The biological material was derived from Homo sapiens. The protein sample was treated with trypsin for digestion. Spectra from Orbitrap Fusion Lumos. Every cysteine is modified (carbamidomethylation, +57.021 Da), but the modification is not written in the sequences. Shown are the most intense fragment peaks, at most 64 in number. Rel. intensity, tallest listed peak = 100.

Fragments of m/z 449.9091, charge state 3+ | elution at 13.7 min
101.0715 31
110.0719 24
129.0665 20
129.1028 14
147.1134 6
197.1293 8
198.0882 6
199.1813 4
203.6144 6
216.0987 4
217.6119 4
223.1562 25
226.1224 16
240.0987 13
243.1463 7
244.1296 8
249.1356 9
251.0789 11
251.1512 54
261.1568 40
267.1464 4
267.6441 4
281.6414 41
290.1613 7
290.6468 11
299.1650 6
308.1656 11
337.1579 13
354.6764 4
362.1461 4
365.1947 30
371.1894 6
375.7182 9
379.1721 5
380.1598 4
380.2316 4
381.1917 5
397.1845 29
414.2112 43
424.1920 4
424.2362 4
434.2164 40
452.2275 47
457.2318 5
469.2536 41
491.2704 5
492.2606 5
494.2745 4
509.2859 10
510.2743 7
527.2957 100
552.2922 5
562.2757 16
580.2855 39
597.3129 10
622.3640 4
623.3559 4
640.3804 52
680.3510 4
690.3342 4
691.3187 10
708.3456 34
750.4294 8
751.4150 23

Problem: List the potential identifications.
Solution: HLGGSQQLLH(ox)NK [90%]

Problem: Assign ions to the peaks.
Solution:
y4: 527.2957
b2: 251.1512
y5: 640.3804
b5: 452.2275
y3: 414.2112
b6-H2O^2: 281.6414
y2: 261.1568
b5-H2O: 434.2164
b6: 580.2855
b7: 708.3456
Imm-Q: 101.0715
b4: 365.1947
y3-NH3: 397.1845
a2: 223.1562
Imm-H: 110.0719
y6-NH3: 751.4150
b6-H2O: 562.2757
y1-H2O: 129.1028
b6^2: 290.6468
b7-NH3: 691.3187
y4-H2O: 509.2859
y2-NH3: 244.1296
b3-H2O: 290.1613
y2-H2O: 243.1463
y4-NH3: 510.2743
y1: 147.1134
internal SQ-H2O: 198.0882
internal LH(ox)N: 381.1917
a6: 552.2922
a7: 680.3510
y5-NH3: 623.3559
b5-H2O^2: 217.6119
internal LLH(ox)N: 494.2745
internal LLH(ox): 380.2316
b7-H2O: 690.3342
internal LH(ox): 267.1464
internal SQ: 216.0987
b7^2: 354.6764

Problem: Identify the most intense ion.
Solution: Identity of m/z 527.2957: y4 - the last 4 residues (LHNK), charge 1+.

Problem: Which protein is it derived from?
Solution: Semenogelin-1 (SEMG1, P04279), residues 99 to 110.

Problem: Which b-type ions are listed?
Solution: b2, b4, b5, b6 and b7.

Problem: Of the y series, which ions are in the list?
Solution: y1, y2, y3, y4 and y5.